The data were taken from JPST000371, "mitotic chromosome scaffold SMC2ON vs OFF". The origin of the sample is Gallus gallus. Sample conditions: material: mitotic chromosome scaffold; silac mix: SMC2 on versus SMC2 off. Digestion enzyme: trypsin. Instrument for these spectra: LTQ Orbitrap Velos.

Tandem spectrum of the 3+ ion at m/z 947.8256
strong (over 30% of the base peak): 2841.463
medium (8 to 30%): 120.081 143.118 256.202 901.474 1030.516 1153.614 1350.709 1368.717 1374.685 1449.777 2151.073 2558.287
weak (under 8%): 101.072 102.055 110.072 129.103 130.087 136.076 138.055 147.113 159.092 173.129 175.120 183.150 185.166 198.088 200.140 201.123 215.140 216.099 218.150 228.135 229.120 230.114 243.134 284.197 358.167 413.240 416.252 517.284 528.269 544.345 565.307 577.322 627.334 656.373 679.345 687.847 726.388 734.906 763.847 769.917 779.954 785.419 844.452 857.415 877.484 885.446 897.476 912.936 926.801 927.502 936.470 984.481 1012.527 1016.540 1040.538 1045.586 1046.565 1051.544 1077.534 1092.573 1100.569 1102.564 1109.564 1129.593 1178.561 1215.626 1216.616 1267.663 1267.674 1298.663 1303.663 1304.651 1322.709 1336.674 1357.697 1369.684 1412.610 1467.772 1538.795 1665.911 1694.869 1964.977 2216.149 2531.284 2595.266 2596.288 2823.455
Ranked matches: {"[Carbamidomethyl]-LLEDVLHYINTVASSVEGNADKPTAK": "moderate, 70%"}
Annotated peaks: y1 at 147.113 | y2 at 218.150 | y4 at 416.252 | y5 at 544.345 | y8 at 844.452 | y9 at 901.474 | y10 at 1030.516 | y11 at 1129.593 | y11++ at 565.307 | y12 at 1216.616 | y13 at 1303.663 | y14 at 1374.685 | y14++ at 687.847 | y19 at 1964.977 | y20++ at 1051.544 | y24 at 2558.287 | b2 at 284.197 | b3 at 413.240 | b4 at 528.269 | b5 at 627.334 | b7 at 877.484 | b8 at 1040.538 | b9 at 1153.614 | b9++ at 577.322 | b10 at 1267.663 | b11 at 1368.717 | b12 at 1467.772 | b13 at 1538.795 | b13++ at 769.917 | y1-H2O at 129.103 | y1-NH3 at 130.087 | y2-H2O at 200.140 | y2-NH3 at 201.123 | y14-NH3++ at 679.345 | b11-H2O at 1350.709 | b12-H2O at 1449.777 | b15-H2O at 1694.869 | b16-H2O++ at 897.476 | a1 at 143.118 | a2 at 256.202 | precursor at 2841.463 | int NT-H2O at 198.088 | int LE-CO at 215.140 | int NT at 216.099 | int IN at 228.135 | int VE at 229.120 | int LE at 243.134 | immonium E at 102.055 | immonium H at 110.072 | immonium Y at 136.076